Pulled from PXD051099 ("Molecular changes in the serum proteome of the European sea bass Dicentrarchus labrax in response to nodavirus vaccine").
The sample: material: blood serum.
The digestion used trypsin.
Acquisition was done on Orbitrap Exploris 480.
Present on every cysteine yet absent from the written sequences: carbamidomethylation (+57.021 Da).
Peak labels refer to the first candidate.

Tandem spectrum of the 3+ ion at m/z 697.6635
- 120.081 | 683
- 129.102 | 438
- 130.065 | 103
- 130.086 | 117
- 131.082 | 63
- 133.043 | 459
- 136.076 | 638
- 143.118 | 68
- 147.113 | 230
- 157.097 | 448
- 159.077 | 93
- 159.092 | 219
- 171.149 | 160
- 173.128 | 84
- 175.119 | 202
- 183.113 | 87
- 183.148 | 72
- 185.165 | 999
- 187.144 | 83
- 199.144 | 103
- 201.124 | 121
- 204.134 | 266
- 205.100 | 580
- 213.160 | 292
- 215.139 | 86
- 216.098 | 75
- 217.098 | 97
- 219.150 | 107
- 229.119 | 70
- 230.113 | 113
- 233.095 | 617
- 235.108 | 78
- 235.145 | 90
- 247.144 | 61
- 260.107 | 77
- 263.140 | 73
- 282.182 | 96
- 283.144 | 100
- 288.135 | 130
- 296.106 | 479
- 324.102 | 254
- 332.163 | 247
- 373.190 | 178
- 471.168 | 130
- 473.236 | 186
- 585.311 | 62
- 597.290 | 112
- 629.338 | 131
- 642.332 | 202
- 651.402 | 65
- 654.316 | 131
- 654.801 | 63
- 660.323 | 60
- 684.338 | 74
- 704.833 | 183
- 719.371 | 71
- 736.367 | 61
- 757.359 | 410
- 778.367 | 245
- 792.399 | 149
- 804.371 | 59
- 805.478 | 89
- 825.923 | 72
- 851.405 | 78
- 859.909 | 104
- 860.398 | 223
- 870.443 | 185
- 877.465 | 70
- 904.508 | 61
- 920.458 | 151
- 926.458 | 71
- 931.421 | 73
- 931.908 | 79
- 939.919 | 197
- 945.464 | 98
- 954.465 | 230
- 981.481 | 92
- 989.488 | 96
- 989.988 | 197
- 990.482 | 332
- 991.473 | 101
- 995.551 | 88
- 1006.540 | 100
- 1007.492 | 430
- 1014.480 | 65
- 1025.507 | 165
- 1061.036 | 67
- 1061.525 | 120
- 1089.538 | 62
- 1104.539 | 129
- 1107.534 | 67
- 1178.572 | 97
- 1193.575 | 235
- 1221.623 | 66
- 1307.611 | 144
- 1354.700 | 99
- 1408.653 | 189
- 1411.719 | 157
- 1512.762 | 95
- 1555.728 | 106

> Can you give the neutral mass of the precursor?
It comes to 2089.969 Da, via (m/z − 1.00728) × 3.

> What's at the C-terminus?
Lysine, symbol K.

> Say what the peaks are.
m/z 147.113: y(1)+
m/z 204.134: y(2)+
m/z 473.236: y(5)+
m/z 629.338: y(6)+
m/z 792.399: y(7)+
m/z 920.458: y(8)+
m/z 1007.492: y(9)+
m/z 1193.575: y(10)+
m/z 597.290: y(10)++
m/z 1307.611: y(11)+
m/z 654.316: y(11)++
m/z 1408.653: y(12)+
m/z 704.833: y(12)++
m/z 1555.728: y(13)+
m/z 778.367: y(13)++
m/z 939.919: y(15)++
m/z 213.160: b(2)+
m/z 373.190: b(3)+
m/z 129.102: y(1)-H2O+
m/z 130.086: y(1)-NH3+
m/z 989.488: y(9)-H2O+
m/z 185.165: a(2)+
m/z 471.168: int(CYF)
m/z 120.081: imm(F)
m/z 133.043: imm(C(cam))
m/z 136.076: imm(Y)
m/z 159.092: imm(W)

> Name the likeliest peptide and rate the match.
LVCYFTNWSQYRPGN[Deamidated]GK
Certainty: very likely
Other contenders: none

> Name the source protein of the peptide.
chitinase (A0A8C4EXT0), residues 23 to 39; number of other genes with the same peptide: 5.

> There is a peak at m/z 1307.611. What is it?
Peak m/z 1307.611 -> y(11)+: the last 11 residues (NWSQYRPGNGK), charge 1+.